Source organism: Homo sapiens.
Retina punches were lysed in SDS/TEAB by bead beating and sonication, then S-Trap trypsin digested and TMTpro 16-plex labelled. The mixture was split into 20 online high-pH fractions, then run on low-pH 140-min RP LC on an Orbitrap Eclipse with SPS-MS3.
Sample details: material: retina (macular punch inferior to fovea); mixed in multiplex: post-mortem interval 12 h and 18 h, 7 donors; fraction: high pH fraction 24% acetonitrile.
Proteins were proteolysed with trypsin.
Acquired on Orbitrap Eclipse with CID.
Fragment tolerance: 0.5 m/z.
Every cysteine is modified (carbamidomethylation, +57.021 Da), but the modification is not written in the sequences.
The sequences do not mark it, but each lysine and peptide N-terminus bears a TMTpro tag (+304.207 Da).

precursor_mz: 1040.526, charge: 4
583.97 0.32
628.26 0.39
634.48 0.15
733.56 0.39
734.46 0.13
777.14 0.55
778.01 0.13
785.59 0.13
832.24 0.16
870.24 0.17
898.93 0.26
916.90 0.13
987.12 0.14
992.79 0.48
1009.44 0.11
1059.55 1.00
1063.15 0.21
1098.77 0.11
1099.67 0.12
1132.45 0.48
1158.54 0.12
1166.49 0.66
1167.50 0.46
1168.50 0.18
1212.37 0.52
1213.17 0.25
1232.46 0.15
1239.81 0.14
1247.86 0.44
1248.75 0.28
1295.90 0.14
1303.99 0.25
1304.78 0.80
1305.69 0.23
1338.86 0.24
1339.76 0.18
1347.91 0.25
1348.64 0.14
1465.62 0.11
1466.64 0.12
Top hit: TLYEEAEEANDLSQQVANLAISPTTPGPTWPGDALR, 60%
What each peak is:
m/z 583.97: y11++
m/z 628.26: y6
m/z 634.48: y12++
m/z 733.56: y14++
m/z 777.14: y15++
m/z 785.59: b11++
m/z 1063.15: b16++
m/z 1098.77: b17++
m/z 1166.49: y11
m/z 1167.50: y11 M+1
m/z 1212.37: b19++
m/z 1247.86: b20++
m/z 1295.90: y25++
m/z 1303.99: b21++
m/z 1338.86: b22-H2O++
m/z 1347.91: b22++
m/z 1465.62: y14
m/z 1466.64: y14 M+1